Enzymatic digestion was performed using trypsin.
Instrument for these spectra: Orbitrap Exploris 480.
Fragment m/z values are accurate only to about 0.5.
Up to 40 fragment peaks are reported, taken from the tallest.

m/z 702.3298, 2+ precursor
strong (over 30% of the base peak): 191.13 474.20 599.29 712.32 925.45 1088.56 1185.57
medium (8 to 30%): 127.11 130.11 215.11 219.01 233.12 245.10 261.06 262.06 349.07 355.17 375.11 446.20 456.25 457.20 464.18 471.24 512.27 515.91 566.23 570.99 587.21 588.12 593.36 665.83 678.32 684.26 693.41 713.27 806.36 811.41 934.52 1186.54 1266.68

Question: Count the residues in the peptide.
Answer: Number of residues: 12.

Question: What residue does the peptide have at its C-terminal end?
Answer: Lysine (K).

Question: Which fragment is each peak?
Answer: 130.11: y1-NH3+, 191.13: a2+, 219.01: b2+, 245.10: y2-NH3+, 349.07: y3+, 512.27: y4+, 593.36: b5+ or y10++, 599.29: y5+, 693.41: precursor-H2O++, 712.32: y6+, 713.27: y6+ isotope, 811.41: y7+, 925.45: y8+, 1088.56: y9+, 1185.57: y10+, 1186.54: y10+ isotope

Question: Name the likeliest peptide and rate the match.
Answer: M(+15.99)APYNVISYSDK (0.99)

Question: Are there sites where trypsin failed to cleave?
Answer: Missed cleavages: none.

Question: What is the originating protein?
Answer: Serine aminopeptidase S33 domain-containing protein (LOC101255589, A0A3Q7GDH4), residues 292 to 303.

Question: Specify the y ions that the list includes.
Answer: y3, y4, y5, y6, y7, y8, y9 and y10.